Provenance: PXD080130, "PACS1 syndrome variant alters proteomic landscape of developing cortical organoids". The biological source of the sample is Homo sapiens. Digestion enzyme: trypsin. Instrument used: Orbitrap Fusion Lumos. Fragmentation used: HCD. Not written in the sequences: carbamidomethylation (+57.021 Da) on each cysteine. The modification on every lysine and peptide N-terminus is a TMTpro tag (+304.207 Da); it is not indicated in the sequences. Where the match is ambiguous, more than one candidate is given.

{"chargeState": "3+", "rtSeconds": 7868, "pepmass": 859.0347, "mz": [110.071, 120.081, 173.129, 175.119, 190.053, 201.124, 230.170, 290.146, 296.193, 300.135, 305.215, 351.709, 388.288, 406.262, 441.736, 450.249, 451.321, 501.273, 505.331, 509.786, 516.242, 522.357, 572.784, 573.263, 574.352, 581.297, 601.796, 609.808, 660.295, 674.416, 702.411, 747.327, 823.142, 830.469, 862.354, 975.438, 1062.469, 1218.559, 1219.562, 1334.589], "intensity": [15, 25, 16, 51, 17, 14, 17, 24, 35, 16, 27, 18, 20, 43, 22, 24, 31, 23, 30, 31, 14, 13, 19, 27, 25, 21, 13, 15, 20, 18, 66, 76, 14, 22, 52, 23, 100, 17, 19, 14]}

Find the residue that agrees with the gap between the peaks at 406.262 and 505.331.
The distance between the peaks is 99.069, which fits the residue mass of valine (V), 99.068.

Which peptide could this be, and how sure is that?
TVS(ph)QQS(ph)FDGVSLDSSGPEDR (confidence 99%)

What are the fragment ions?
175.12 -> y1 +R; 290.15 -> y2 +D; 516.24 -> y4 +PE; 573.26 -> y5 +G; 660.30 -> y6 +S; 747.33 -> y7 +S; 862.35 -> y8 +D; 975.44 -> y9 +L; 1062.47 -> y10 +S; 1218.56 -> y12 +GV; 406.26 -> b1 +T; 505.33 -> b2 +V; 574.35 -> b3-H3PO4; 702.41 -> b4-H3PO4; 830.47 -> b5-H3PO4; 173.13 -> int SL-CO; 201.12 -> int SL; 120.08 -> imm(F); 305.22 -> tag ion; 1219.56 -> y12 iso1

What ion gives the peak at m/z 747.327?
The ion y7 gives the peak at m/z 747.327; it corresponds to the last 7 residues (SSGPEDR), charge 1+.